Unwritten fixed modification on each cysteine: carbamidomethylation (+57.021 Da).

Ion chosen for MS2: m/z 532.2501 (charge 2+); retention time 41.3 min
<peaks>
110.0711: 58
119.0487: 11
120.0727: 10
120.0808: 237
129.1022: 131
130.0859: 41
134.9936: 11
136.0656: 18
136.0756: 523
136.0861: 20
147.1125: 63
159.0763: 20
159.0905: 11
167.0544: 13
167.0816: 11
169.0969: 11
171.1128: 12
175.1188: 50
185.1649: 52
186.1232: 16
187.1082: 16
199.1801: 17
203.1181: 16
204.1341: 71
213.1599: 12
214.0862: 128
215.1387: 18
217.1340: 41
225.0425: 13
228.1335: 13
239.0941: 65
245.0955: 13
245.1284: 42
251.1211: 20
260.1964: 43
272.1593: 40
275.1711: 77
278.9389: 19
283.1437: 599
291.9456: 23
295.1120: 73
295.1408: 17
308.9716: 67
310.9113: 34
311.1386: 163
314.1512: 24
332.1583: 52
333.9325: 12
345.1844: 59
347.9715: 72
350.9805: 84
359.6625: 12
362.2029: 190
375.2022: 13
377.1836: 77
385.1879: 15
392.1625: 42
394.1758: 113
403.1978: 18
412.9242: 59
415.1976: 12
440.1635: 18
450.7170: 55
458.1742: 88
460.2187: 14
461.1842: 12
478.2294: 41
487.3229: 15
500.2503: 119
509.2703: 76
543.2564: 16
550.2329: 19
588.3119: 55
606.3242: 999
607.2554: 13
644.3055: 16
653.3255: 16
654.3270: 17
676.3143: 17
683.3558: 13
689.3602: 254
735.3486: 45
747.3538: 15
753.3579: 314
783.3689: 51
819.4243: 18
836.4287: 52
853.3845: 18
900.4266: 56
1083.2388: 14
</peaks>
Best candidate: YFM(ox)PFSAGK
Estimated confidence: 0.99
Close rivals: none in contention
Modified residues: oxidation on M3
Theoretical neutral mass: 1062.4845 Da
Explained intensity: 78%
Bond coverage: 8 of 8
Observed mass: 1062.486 Da
Residues whose order the peaks leave open: none
Ions assigned:
120.0808	immonium F
129.1022	y1-H2O
130.0859	y1-NH3
136.0756	immonium Y
147.1125	y1
159.0763	int SA
186.1232	y2-H2O
187.1082	y2-NH3
204.1341	y2
217.1340	int PF-CO
245.0955	int M(ox)P
245.1284	int PF
275.1711	y3
283.1437	a2
295.1120	int FM(ox)
311.1386	b2
314.1512	int PFS-H2O
332.1583	int PFS
345.1844	y7-CH4SO 2+
362.2029	y4
377.1836	y7 2+
392.1625	int FM(ox)P
394.1758	b3-CH4SO
403.1978	int PFSA
440.1635	b3-H2O
450.7170	y8 2+
458.1742	b3
460.2187	int PFSAG
500.2503	precursor-CH4SO 2+
509.2703	y5
588.3119	y6-H2O
606.3242	y6
689.3602	y7-CH4SO
735.3486	y7-H2O
753.3579	y7
836.4287	y8-CH4SO
853.3845	b8-CH4SO
900.4266	y8

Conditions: Sample origin: Homo sapiens. Fragmentation by HCD.